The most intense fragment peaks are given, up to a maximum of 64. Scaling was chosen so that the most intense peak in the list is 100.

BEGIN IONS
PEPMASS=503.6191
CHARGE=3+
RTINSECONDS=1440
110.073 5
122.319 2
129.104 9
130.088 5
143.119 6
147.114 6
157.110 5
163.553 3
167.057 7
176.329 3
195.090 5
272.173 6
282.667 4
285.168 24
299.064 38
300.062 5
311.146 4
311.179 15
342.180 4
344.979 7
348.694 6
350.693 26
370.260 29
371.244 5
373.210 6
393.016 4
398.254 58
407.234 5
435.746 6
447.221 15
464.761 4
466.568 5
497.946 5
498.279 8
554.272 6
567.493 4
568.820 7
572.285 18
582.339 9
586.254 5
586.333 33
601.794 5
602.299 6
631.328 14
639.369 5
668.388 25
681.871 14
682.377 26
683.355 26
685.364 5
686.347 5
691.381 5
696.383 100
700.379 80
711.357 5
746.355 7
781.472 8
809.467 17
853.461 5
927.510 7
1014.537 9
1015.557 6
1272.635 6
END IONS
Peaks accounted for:
147.114 y1
373.210 y3
586.333 y5
700.379 y6
350.693 y6++
407.234 y7++
435.746 y8++
927.510 y9
1014.537 y10
285.168 b2
398.254 b3
582.339 b5
696.383 b7
348.694 b7++
809.467 b8
568.820 b11++
681.871 b13++
129.104 y1-H2O
130.088 y1-NH3
683.355 y6-NH3
342.180 y6-NH3++
853.461 y8-NH3
282.667 b5-H2O++
311.179 b6-H2O++
370.260 a3
668.388 a7
781.472 a8
497.946 parent-NH3+++
498.279 parent-NH3+++ M+1
Candidate: RQLPSGGLNGRPEK
Confidence: 0.99
Modifications: none | Calculated monoisotopic mass: 1507.8219 Da | Precursor error: +9.0 ppm | Share of listed intensity explained: 68% | From protein: Geranylgeranyl transferase type-2 subunit beta (RABGGTB, P53611) | Species: Homo sapiens | Neutral mass: 1507.835 Da

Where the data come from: Biological source: Homo sapiens. Peptides were fragmented with HCD.